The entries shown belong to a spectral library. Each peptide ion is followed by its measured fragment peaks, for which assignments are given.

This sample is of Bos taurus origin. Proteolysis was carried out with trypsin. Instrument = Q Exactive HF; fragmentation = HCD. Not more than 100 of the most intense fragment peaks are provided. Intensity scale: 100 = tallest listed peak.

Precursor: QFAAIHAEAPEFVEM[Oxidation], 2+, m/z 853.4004
143.118	16	?
147.113	14	?
166.053	45	y1
171.113	15	?
171.850	8	?
173.129	8	?
174.881	7	?
175.119	9	?
180.180	8	?
201.123	17	?
213.087	36	?
215.771	44	?
215.798	80	?
229.117	27	?
242.150	8	?
244.093	16	?
259.074	19	?
260.197	14	?
261.089	10	?
277.085	100	y2-H2O
277.117	13	?
295.095	45	y2
298.137	8	internal-EAP
303.988	32	?
311.111	7	?
353.180	9	?
357.178	67	?
374.171	22	internal-PEF
394.162	12	y3
412.418	8	?
449.919	7	?
456.220	7	?
460.471	8	?
470.259	11	?
485.232	11	?
489.301	24	?
527.357	10	?
541.224	13	y4
544.271	8	?
560.275	10	?
574.279	15	b11-H2O++
608.358	9	?
626.357	30	?
651.322	9	b6-NH3
668.339	9	b6
676.373	22	?
731.414	15	?
731.893	16	?
739.452	18	?
740.409	30	?
767.333	15	y6
773.397	11	?
776.353	18	?
797.919	19	?
844.906	12	?
845.453	17	?
851.401	27	b8-NH3
868.420	14	b8
890.433	17	?
891.414	9	?
921.450	12	b9-H2O
922.452	35	b9-NH3
939.458	43	b9
964.516	10	?
981.573	35	?
1009.435	18	?
1019.484	16	b10-NH3
1035.839	11	?
1092.601	12	?
1110.615	53	?
1133.563	64	?
1147.522	10	?
1148.534	21	b11-NH3
1165.566	11	b11
1172.551	27	?
1219.619	12	?
1220.615	18	?
1221.618	28	?
1238.673	48	?
1261.611	10	?
1295.599	18	b12-NH3
1307.630	10	?
1308.609	10	?
1312.633	20	b12
1314.629	10	?
1319.555	14	?
1351.751	21	?
1394.654	14	b13-NH3
1411.708	15	b13
1412.679	11	y13-H2O
1422.629	16	?
1423.671	11	?
How sure: near certain

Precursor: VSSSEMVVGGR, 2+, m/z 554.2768
147.113	15	?
159.099	7	?
159.113	35	a2
169.097	10	b2-H2O
175.070	9	internal-SS
175.119	21	y1
181.096	17	?
187.108	34	b2
201.123	10	?
213.084	7	?
215.964	33	?
216.005	22	?
216.043	8	?
216.905	15	?
216.926	50	?
216.949	24	?
217.100	21	?
235.074	10	?
235.145	10	?
249.098	20	?
256.128	13	b3-H2O
261.156	9	?
276.167	10	?
286.103	10	internal-SSE-H2O
288.203	15	?
289.162	46	y3
303.975	20	?
304.112	11	internal-SSE
325.189	9	?
325.702	72	?
348.162	29	?
373.134	9	?
374.230	15	?
388.231	57	y4
408.708	9	y8-H2O++
415.746	23	?
443.213	12	?
447.747	24	?
452.219	24	y9-H2O++
455.884	9	?
487.299	43	y5
488.870	9	?
522.762	13	?
545.267	11	parent-H2O++
618.338	66	y6
630.276	9	?
646.314	22	?
648.284	38	?
650.402	48	?
747.379	30	y7
748.392	12	?
759.397	14	?
761.374	25	?
834.411	51	y8
846.466	16	?
874.446	13	?
907.438	9	?
921.444	100	y9
961.479	11	?
971.453	8	?
1008.483	60	y10
How sure: near certain